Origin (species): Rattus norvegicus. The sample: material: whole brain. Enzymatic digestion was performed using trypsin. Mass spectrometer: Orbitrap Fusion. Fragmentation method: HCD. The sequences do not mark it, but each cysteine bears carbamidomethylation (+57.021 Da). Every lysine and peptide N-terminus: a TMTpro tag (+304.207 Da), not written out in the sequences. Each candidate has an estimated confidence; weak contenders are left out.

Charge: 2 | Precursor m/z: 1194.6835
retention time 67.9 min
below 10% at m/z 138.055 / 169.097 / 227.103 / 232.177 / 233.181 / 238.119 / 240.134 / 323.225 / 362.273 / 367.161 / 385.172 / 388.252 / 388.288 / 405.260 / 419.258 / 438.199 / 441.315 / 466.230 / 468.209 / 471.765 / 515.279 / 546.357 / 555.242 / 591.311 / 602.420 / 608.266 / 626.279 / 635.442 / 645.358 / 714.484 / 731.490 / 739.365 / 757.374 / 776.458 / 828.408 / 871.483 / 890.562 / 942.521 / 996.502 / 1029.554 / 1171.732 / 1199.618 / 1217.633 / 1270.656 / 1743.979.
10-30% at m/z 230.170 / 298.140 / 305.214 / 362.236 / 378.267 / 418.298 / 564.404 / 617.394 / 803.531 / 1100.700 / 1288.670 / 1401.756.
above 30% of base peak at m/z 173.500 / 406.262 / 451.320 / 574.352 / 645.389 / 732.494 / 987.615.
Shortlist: {"TPAAPEASTSALPSAPALK": 0.99}
Mods: only the fixed ones
Explained intensity: 74%
Cleavages seen: 15 of 18
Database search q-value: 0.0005
Precursor neutral mass: 2387.352 Da
Order taken from the database: P2-A3, P5-E6, T9-S10
Interpreted peaks: [(169.097, "internal-PA"), (227.103, "internal-PE"), (240.134, "internal-PAA"), (298.140, "internal-APE"), (305.214, "intact tag"), (378.267, "a1"), (385.172, "internal-PEAS"), (406.262, "b1"), (451.320, "y1"), (466.230, "internal-PAAPE"), (546.357, "a3"), (564.404, "y2"), (574.352, "b3"), (617.394, "a4"), (635.442, "y3"), (645.389, "b4"), (714.484, "y4-H2O"), (732.494, "y4"), (803.531, "y5"), (871.483, "b6"), (890.562, "y6"), (942.521, "b7"), (987.615, "y7"), (1029.554, "b8"), (1100.700, "y8"), (1171.732, "y9"), (1199.618, "b10-H2O"), (1217.633, "b10"), (1270.656, "b11-H2O"), (1288.670, "b11"), (1401.756, "b12"), (1743.979, "y15")]